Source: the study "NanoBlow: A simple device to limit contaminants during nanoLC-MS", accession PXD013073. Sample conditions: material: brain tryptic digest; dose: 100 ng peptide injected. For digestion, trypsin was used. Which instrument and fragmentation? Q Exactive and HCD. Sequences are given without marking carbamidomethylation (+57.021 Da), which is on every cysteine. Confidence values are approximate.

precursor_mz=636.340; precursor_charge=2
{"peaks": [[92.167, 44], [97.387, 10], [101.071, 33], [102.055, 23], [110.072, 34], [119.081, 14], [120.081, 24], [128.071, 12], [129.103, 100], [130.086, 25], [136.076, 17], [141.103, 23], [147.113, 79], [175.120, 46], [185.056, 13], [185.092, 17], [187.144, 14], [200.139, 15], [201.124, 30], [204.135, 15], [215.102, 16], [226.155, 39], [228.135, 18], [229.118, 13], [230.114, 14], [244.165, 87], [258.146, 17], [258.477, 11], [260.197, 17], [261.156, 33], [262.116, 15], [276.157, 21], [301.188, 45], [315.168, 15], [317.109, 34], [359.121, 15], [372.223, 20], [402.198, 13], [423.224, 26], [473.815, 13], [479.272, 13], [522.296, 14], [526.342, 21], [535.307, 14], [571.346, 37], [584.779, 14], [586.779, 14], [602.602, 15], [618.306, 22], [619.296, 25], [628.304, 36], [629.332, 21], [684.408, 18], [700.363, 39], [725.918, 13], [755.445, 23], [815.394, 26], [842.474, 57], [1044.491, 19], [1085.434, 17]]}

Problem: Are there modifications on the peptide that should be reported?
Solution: Modifications to report: none.

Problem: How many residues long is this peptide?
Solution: Residue count: 13.

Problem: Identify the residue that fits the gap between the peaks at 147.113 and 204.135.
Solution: Delta = 57.022; match: glycine (G) (residue mass 57.021).

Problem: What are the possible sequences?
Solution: DSNLSAASPKPGK
Chance of being right: 0.99

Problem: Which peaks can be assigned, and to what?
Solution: 129.10: y1-H2O | 130.09: y1-NH3 | 147.11: y1 | 185.06: b2-H2O | 204.14: y2 | 230.11: int SAA | 301.19: y3 | 315.17: int SNL | 317.11: b3 | 402.20: int SNLS | 526.34: y5 | 535.31: y11^2+ | 684.41: y7 | 755.45: y8 | 842.47: y9